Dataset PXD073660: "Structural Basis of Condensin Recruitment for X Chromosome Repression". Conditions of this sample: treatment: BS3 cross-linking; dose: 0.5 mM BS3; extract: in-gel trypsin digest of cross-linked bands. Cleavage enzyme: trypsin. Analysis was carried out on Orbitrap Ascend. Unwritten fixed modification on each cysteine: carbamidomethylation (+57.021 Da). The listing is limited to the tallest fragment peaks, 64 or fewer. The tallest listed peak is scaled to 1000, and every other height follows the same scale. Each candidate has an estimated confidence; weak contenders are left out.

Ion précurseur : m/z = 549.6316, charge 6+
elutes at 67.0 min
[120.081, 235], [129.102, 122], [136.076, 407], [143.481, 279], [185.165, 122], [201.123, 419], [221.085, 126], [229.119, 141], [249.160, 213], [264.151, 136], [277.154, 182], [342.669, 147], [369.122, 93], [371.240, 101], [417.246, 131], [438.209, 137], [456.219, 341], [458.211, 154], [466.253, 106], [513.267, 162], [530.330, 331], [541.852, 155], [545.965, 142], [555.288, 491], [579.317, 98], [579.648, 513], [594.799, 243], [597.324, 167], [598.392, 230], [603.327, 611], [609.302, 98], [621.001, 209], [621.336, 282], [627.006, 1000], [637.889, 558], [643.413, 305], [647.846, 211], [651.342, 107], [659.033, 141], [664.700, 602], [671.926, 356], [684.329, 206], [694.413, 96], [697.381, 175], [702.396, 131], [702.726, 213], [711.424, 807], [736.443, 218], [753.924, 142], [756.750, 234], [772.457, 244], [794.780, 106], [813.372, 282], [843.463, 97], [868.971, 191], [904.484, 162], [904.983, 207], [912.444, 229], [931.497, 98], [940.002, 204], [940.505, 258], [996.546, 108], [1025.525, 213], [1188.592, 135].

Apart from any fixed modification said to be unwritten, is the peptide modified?
None.

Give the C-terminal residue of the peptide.
Arginine, R.

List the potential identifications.
DRPSVEEVIYLLAATELVHVDSDKNKVPR, 99%

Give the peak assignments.
627.006 [y17+++], 603.327 [y16+++], 664.700 [y18+++], 579.648 [y15+++], 555.288 [b5+], 201.123 [int(VE-CO)], 136.076 [imm. Y], 456.219 [b4+], 813.372 [b7+], 940.505 [y17++ 13C], 594.799 [b10++], 756.750 [y20+++], 912.444 [b8+], 1025.525 [b9+], 702.726 [y19+++ 13C], 249.160 [int(IY-CO)], 647.846 [y11++], 904.983 [y16++ 13C], 684.329 [b6+], 940.002 [y17++], 868.971 [y15++], 277.154 [int(IY)], 697.381 [y12++], 513.267 [b9++], 904.484 [y16++], 342.669 [b6++], 545.965 [y14+++], 753.924 [y13++], 229.119 [int(VE)], 438.209 [b4-H2O+], 1188.592 [b10+], 702.396 [y19+++], 996.546 [y18++], 651.342 [b11++], 371.240 [y3+], 579.317 [y10++], 931.497 [y17-NH3++]

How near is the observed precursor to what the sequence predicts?
A theoretical m/z of 549.6317 puts the error at -0.1 ppm.

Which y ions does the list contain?
y3, y10, y11, y12, y13, y14, y15, y16, y17, y18, y19 and y20.

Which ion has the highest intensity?
Peak at m/z 627.006, assigned y17+++: the last 17 residues (AATELVHVDSDKNKVPR), charge 3+.

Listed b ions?
b4, b5, b6, b7, b8, b9, b10 and b11.